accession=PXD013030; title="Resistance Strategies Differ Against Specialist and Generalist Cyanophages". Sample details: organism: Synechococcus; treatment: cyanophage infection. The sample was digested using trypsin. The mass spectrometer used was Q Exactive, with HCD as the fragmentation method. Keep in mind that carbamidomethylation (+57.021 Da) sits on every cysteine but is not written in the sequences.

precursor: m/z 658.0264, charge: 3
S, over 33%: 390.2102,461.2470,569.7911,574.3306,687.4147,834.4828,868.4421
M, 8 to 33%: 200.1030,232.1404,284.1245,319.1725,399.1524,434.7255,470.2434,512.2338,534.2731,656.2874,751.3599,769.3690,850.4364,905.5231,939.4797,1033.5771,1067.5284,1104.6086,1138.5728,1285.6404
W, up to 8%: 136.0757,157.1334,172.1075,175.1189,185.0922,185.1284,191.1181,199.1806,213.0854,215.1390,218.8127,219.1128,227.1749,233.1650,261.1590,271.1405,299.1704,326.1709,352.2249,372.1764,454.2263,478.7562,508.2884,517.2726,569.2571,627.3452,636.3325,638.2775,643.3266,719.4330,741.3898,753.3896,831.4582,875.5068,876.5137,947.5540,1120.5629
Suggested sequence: DPADLGSIVAQAFLIAASGR (very likely)
Mods: none; Monoisotopic mass: 1971.0425 Da; Mass error: +7.5 ppm; Intensity explained: 79%; Bonds covered: 18 of 19; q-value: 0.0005; Neutral mass: 1971.057 Da; Stretches of unproven order: D1-P2
Matched peaks: [(157.1334, "int. IA-CO"), (172.1075, "int. AQ-CO"), (175.1189, "y1"), (185.0922, "a2"), (185.1284, "int. IA"), (191.1181, "int. AF-CO"), (199.1806, "int. LI-CO"), (200.1030, "int. AQ"), (213.0854, "b2"), (219.1128, "int. AF"), (227.1749, "int. LI"), (232.1404, "y2"), (233.1650, "int. FL-CO"), (261.1590, "int. FL"), (271.1405, "int. AQA"), (284.1245, "b3"), (299.1704, "int. VAQ"), (319.1725, "y3"), (390.2102, "y4"), (399.1524, "b4"), (454.2263, "int. PADLG"), (461.2470, "y5"), (508.2884, "y10-H2O++"), (512.2338, "b5"), (569.2571, "b6"), (574.3306, "y6"), (638.2775, "b7-H2O"), (656.2874, "b7"), (687.4147, "y7"), (751.3599, "b8-H2O"), (769.3690, "b8"), (834.4828, "y8"), (850.4364, "b9-H2O"), (868.4421, "b9"), (905.5231, "y9"), (939.4797, "b10"), (1033.5771, "y10"), (1067.5284, "b11"), (1104.6086, "y11"), (1120.5629, "b12-H2O"), (1138.5728, "b12"), (1285.6404, "b13")]